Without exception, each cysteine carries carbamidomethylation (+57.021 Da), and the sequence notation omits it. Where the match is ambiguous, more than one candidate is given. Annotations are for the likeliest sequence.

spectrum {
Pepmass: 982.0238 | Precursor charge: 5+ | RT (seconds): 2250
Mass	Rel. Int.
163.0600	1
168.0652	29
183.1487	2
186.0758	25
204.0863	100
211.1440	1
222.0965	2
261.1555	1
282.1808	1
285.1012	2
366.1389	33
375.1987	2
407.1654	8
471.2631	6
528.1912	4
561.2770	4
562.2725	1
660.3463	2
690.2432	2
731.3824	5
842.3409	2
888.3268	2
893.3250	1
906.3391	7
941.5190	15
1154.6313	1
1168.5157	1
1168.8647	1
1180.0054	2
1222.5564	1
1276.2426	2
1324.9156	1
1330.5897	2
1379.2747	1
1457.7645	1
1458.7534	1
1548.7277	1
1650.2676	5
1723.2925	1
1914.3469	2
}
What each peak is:
261.1555 → y3
375.1987 → y4
561.2770 → y5
660.3463 → y6
731.3824 → y7
941.5190 → y9
471.2631 → y9^2
1154.6313 → y11
1457.7645 → y14
285.1012 → b2
906.3391 → b7
842.3409 → b7-CH4SO
888.3268 → b7-H2O
168.0652 → HexNAc-2H2O oxonium
186.0758 → HexNAc-H2O oxonium
204.0863 → HexNAc oxonium
366.1389 → HexHexNAc oxonium
528.1912 → Hex2HexNAc oxonium
1276.2426 → Y4^3
1548.7277 → Y0^2
1650.2676 → Y1^2
1723.2925 → Y1+Fuc^2
183.1487 → internal PI-CO
211.1440 → internal PI
282.1808 → internal PIA
Top hit: M(+15.99)HYDQSQPPYYN(+1809.67)VTAMNVPIAVWNGGK (90%)
Modifications: oxidation on M1 and an N-glycan of composition HexNAc5Hex4Fuc1 on N12
Elemental formula: C209H317N41O90S2
Precursor error: -2.1 ppm
Intensity explained: 89%
Cleavages seen: 10 of 26
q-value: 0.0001
Neutral mass: 4905.083 Da
Residues whose order the peaks leave open: M1-H2, Y3-Q7, P8-V13, T14-M16, N17-V18, P19-I20, G25-K27

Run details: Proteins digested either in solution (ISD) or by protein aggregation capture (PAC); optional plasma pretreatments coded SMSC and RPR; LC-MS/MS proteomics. Digestion enzyme: trypsin. MS/MS fragmentation: HCD.